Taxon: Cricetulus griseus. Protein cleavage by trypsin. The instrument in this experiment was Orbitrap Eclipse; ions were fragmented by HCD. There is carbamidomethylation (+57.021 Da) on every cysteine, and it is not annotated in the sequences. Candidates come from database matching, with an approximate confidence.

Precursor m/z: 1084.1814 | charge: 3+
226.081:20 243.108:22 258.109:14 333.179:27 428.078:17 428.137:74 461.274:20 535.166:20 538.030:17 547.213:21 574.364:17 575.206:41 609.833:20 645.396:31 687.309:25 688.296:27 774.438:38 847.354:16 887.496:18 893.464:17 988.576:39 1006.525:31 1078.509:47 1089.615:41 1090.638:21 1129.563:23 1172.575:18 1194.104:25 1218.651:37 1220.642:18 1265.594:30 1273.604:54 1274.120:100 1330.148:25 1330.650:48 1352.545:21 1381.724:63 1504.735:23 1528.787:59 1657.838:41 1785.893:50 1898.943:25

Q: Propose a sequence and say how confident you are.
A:
1. QNSDFLCQMDLLQEFYETTLEALKDAK (near certain)

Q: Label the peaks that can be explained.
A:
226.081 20 b2-NH3
243.108 22 b2
258.109 14 internal-QE
333.179 27 y3
428.078 17 unknown
428.137 74 b4-NH3
461.274 20 y4
535.166 20 internal-CQMD
538.030 17 unknown
547.213 21 unknown
574.364 17 y5
575.206 41 b5-NH3
609.833 20 y11 2+
645.396 31 y6
687.309 25 b6-H2O
688.296 27 b6-NH3
774.438 38 y7
847.354 16 b7-H2O
887.496 18 unknown
893.464 17 y15 2+
988.576 39 y9
1006.525 31 y17 2+
1078.509 47 precursor-NH3 3+
1089.615 41 y10
1090.638 21 unknown
1129.563 23 y19 2+
1172.575 18 unknown
1194.104 25 unknown
1218.651 37 y11
1220.642 18 unknown
1265.594 30 unknown
1273.604 54 y21 2+
1274.120 100 unknown
1330.148 25 y22 2+
1330.650 48 y22 2+ M+1
1352.545 21 b11
1381.724 63 y12
1504.735 23 y25 2+
1528.787 59 y13
1657.838 41 y14
1785.893 50 y15
1898.943 25 y16